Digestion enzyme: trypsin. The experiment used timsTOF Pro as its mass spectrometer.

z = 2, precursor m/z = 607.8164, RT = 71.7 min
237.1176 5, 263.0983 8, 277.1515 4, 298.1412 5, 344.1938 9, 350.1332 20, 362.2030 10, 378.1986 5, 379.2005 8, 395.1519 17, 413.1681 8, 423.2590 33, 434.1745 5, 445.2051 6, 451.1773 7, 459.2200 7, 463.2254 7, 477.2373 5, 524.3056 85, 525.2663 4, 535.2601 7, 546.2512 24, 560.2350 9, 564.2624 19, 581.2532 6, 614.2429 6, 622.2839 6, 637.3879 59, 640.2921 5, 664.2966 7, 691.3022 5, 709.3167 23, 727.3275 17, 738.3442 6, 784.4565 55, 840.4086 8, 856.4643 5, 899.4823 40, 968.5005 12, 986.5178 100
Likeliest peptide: EVSDFITYLK [99%]
Modified residues: none
Molecular formula: C57H87N11O18
Calculated mass: 1213.6231 Da
Mass error: -4.0 ppm
Bonds covered: 6 of 9
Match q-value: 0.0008
Peak labels: int. YL 277.1515 | b3-H2O 298.1412 | int. FIT-H2O 344.1938 | int. SDF 350.1332 | int. FIT 362.2030 | int. ITY 378.1986 | b4-H2O 413.1681 | y3 423.2590 | y4 524.3056 | int. FITY 525.2663 | b5-H2O 560.2350 | y5 637.3879 | y6 784.4565 | y7 899.4823 | y8-H2O 968.5005 | y8 986.5178